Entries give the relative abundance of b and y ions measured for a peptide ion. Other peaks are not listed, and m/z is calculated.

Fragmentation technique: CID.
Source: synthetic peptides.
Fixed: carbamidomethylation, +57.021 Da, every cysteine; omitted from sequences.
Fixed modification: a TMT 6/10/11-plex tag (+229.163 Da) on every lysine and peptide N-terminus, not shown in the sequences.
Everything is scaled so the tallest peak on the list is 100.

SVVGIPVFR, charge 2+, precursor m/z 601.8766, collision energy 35
1028.634 (rel. 16)[b8]  886.551 (rel. 28)[y8]  881.566 (rel. 29)[b7]  787.482 (rel. 42)[y7]
782.497 (rel. 3)[b6]  688.414 (rel. 40)[y6]  685.445 (rel. 100)[b5]  631.393 (rel. 6)[y5]
572.361 (rel. 48)[b4]  518.309 (rel. 32)[y4]  515.339 (rel. 26)[b3]  416.271 (rel. 31)[b2]
344.711 (rel. 5)[y6++]  322.187 (rel. 3)[y2]  317.202 (rel. 26)[b1]  316.200 (rel. 2)[y5++]
175.119 (rel. 7)[y1]

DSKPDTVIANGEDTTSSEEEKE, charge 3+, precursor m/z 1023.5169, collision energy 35
1966.929 (rel. 1)[y16]  1867.861 (rel. 7)[y15]  1800.938 (rel. 3)[b13]  1754.777 (rel. 12)[y14]
1685.911 (rel. 4)[b12]  1683.740 (rel. 16)[y13]  1569.697 (rel. 18)[y12]  1556.868 (rel. 3)[b11]
1512.675 (rel. 10)[y11]  1499.847 (rel. 6)[b10]  1461.245 (rel. 2)[b21++]  1385.804 (rel. 13)[b9]
1383.632 (rel. 33)[y10]  1362.677 (rel. 39)[y21++]  1319.161 (rel. 3)[y20++]  1314.767 (rel. 21)[b8]
1282.616 (rel. 12)[b20++]  1268.605 (rel. 60)[y9]  1218.095 (rel. 19)[b19++]  1201.683 (rel. 18)[b7]
1167.558 (rel. 33)[y8]  1153.574 (rel. 15)[b18++]  1140.532 (rel. 9)[y19++]  1102.615 (rel. 4)[b6]
1092.005 (rel. 3)[y18++]  1089.052 (rel. 5)[b17++]  1066.510 (rel. 49)[y7]  1045.536 (rel. 10)[b16++]
1034.492 (rel. 2)[y17++]  1001.567 (rel. 77)[b5]  983.968 (rel. 16)[y16++]  979.478 (rel. 61)[y6]
951.496 (rel. 36)[b14++]  934.434 (rel. 4)[y15++]  900.973 (rel. 71)[b13++]  892.446 (rel. 37)[y5]
886.540 (rel. 6)[b4]  877.892 (rel. 7)[y14++]  843.459 (rel. 46)[b12++]  842.373 (rel. 12)[y13++]
789.487 (rel. 14)[b3]  785.352 (rel. 7)[y12++]  778.938 (rel. 32)[b11++]  763.404 (rel. 30)[y4]
750.427 (rel. 65)[b10++]  693.406 (rel. 53)[b9++]  692.320 (rel. 5)[y10++]  657.887 (rel. 50)[b8++]
634.361 (rel. 16)[y3]  601.345 (rel. 50)[b7++]  584.283 (rel. 2)[y8++]  551.811 (rel. 17)[b6++]
505.318 (rel. 14)[y2]  501.287 (rel. 100)[b5++]  443.774 (rel. 3)[b4++]  432.229 (rel. 1)[b2]
395.247 (rel. 7)[b3++]  345.197 (rel. 25)[b1]

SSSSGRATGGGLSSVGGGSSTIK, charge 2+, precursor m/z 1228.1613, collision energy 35
1966.963 (rel. 3)[b21]  1965.056 (rel. 6)[y20]  1878.024 (rel. 6)[y19]  1865.915 (rel. 8)[b20]
1778.883 (rel. 2)[b19]  1691.851 (rel. 4)[b18]  1664.902 (rel. 20)[y17]  1634.830 (rel. 12)[b17]
1593.865 (rel. 16)[y16]  1577.808 (rel. 16)[b16]  1520.787 (rel. 22)[b15]  1492.817 (rel. 65)[y15]
1435.795 (rel. 9)[y14]  1421.718 (rel. 15)[b14]  1378.774 (rel. 15)[y13]  1334.686 (rel. 13)[b13]
1321.752 (rel. 17)[y12]  1247.654 (rel. 15)[b12]  1208.668 (rel. 34)[y11]  1134.570 (rel. 19)[b11]
1121.636 (rel. 27)[y10]  1077.549 (rel. 30)[b10]  1070.064 (rel. 23)[y22++]  1040.527 (rel. 28)[b22++]
1034.604 (rel. 49)[y9]  1026.548 (rel. 31)[y21++]  1020.527 (rel. 15)[b9]  983.985 (rel. 28)[b21++]
963.506 (rel. 20)[b8]  939.516 (rel. 8)[y19++]  935.536 (rel. 100)[y8]  933.461 (rel. 12)[b20++]
911.005 (rel. 15)[y18++]  889.945 (rel. 4)[b19++]  878.514 (rel. 25)[y7]  862.458 (rel. 21)[b7]
832.954 (rel. 3)[y17++]  821.493 (rel. 12)[y6]  797.436 (rel. 2)[y16++]  791.421 (rel. 23)[b6]
789.408 (rel. 5)[b16++]  764.472 (rel. 6)[y5]  760.897 (rel. 4)[b15++]  746.912 (rel. 9)[y15++]
677.440 (rel. 10)[y4]  667.847 (rel. 2)[b13++]  635.320 (rel. 1)[b5]  604.838 (rel. 1)[y11++]
590.407 (rel. 21)[y3]  578.298 (rel. 2)[b4]  491.266 (rel. 4)[b3]  489.360 (rel. 14)[y2]
404.234 (rel. 9)[b2]  376.276 (rel. 48)[y1]

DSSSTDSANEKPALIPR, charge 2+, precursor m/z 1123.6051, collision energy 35
1975.038 (rel. 8)[b15]  1902.013 (rel. 7)[y16]  1861.954 (rel. 5)[b14]  1814.981 (rel. 2)[y15]
1748.870 (rel. 3)[b13]  1727.949 (rel. 5)[y14]  1640.917 (rel. 4)[y13]  1580.780 (rel. 13)[b11]
1539.869 (rel. 6)[y12]  1424.842 (rel. 80)[y11]  1337.810 (rel. 6)[y10]  1266.773 (rel. 12)[y9]
1223.522 (rel. 22)[b10]  1152.730 (rel. 7)[y8]  1094.480 (rel. 11)[b9]  1036.549 (rel. 6)[b16++]
1023.688 (rel. 46)[y7]  988.023 (rel. 17)[b15++]  980.437 (rel. 5)[b8]  951.510 (rel. 100)[y16++]
931.481 (rel. 16)[b14++]  909.400 (rel. 7)[b7]  907.994 (rel. 4)[y15++]  874.939 (rel. 5)[b13++]
864.478 (rel. 4)[y14++]  822.368 (rel. 81)[b6]  820.962 (rel. 1)[y13++]  790.894 (rel. 6)[b11++]
770.438 (rel. 3)[y12++]  712.925 (rel. 52)[y11++]  707.341 (rel. 7)[b5]  666.430 (rel. 27)[y6]
633.890 (rel. 1)[y9++]  606.293 (rel. 5)[b4]  576.869 (rel. 2)[y8++]  569.377 (rel. 3)[y5]
519.261 (rel. 4)[b3]  498.340 (rel. 3)[y4]  432.229 (rel. 4)[b2]  385.256 (rel. 3)[y3]
345.197 (rel. 6)[b1]

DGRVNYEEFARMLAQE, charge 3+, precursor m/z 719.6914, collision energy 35
1386.636 (rel. 2)[y11]  1223.573 (rel. 3)[y10]  1192.580 (rel. 2)[b8]  1094.530 (rel. 16)[y9]
1063.537 (rel. 4)[b7]  1005.507 (rel. 10)[b15++]  965.487 (rel. 25)[y8]  934.494 (rel. 13)[b6]
906.939 (rel. 85)[y15++]  905.959 (rel. 12)[b13++]  878.428 (rel. 5)[y14++]  849.417 (rel. 4)[b12++]
818.419 (rel. 11)[y7]  783.897 (rel. 11)[b11++]  771.431 (rel. 1)[b5]  750.843 (rel. 3)[y12++]
747.382 (rel. 3)[y6]  705.846 (rel. 26)[b10++]  693.822 (rel. 11)[y11++]  670.328 (rel. 100)[b9++]
657.388 (rel. 4)[b4]  612.290 (rel. 2)[y10++]  596.793 (rel. 35)[b8++]  558.320 (rel. 1)[b3]
532.272 (rel. 37)[b7++]  467.751 (rel. 3)[b6++]  460.240 (rel. 3)[y4]  402.219 (rel. 1)[b2]
386.219 (rel. 4)[b5++]  347.156 (rel. 3)[y3]  345.197 (rel. 26)[b1]  329.198 (rel. 1)[b4++]
279.664 (rel. 3)[b3++]  276.119 (rel. 3)[y2]

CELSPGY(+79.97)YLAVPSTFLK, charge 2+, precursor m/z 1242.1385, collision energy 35
1965.034 (rel. 1)[y15]  1851.949 (rel. 3)[y14]  1764.917 (rel. 15)[y13]  1746.801 (rel. 1)[b13]
1667.865 (rel. 7)[y12]  1562.716 (rel. 55)[b11]  1463.648 (rel. 15)[b10]  1392.611 (rel. 8)[b9]
1367.814 (rel. 4)[y10]  1279.527 (rel. 4)[b8]  1204.750 (rel. 5)[y9]  1116.463 (rel. 6)[b7]
1091.666 (rel. 11)[y8]  1020.629 (rel. 14)[y7]  921.561 (rel. 100)[y6]  873.434 (rel. 2)[b6]
824.508 (rel. 2)[y5]  816.412 (rel. 4)[b5]  737.476 (rel. 3)[y4]  719.360 (rel. 24)[b4]
636.428 (rel. 4)[y3]  632.328 (rel. 11)[b3]  519.243 (rel. 8)[b2]  489.360 (rel. 3)[y2]
390.201 (rel. 2)[b1]  376.276 (rel. 4)[y1]

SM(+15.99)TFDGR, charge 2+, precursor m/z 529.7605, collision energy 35
884.402 (rel. 3)[b6]  827.381 (rel. 85)[b5]  742.319 (rel. 1)[y6]  712.354 (rel. 4)[b4]
595.283 (rel. 1)[y5]  565.285 (rel. 1)[b3]  494.236 (rel. 3)[y4]  464.238 (rel. 2)[b2]
347.167 (rel. 1)[y3]  317.202 (rel. 2)[b1]  247.622 (rel. 2)[y4++]  232.140 (rel. 100)[y2]
175.119 (rel. 3)[y1]

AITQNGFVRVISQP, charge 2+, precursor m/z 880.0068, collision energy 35
1458.806 (rel. 47)[y13]  1428.852 (rel. 3)[b11]  1345.722 (rel. 100)[y12]  1315.768 (rel. 3)[b10]
1244.675 (rel. 41)[y11]  1216.700 (rel. 3)[b9]  1116.616 (rel. 61)[y10]  1060.599 (rel. 64)[b8]
1002.573 (rel. 49)[y9]  961.530 (rel. 51)[b7]  945.552 (rel. 21)[y8]  822.475 (rel. 12)[b13++]
814.462 (rel. 46)[b6]  798.483 (rel. 33)[y7]  758.446 (rel. 13)[b12++]  757.441 (rel. 36)[b5]
714.930 (rel. 16)[b11++]  699.415 (rel. 42)[y6]  658.388 (rel. 3)[b10++]  643.398 (rel. 46)[b4]
622.841 (rel. 3)[y11++]  608.854 (rel. 5)[b9++]  558.812 (rel. 4)[y10++]  543.314 (rel. 2)[y5]
515.339 (rel. 31)[b3]  473.279 (rel. 8)[y8++]  444.245 (rel. 1)[y4]  414.291 (rel. 39)[b2]
399.745 (rel. 10)[y7++]  331.161 (rel. 1)[y3]  301.207 (rel. 46)[b1]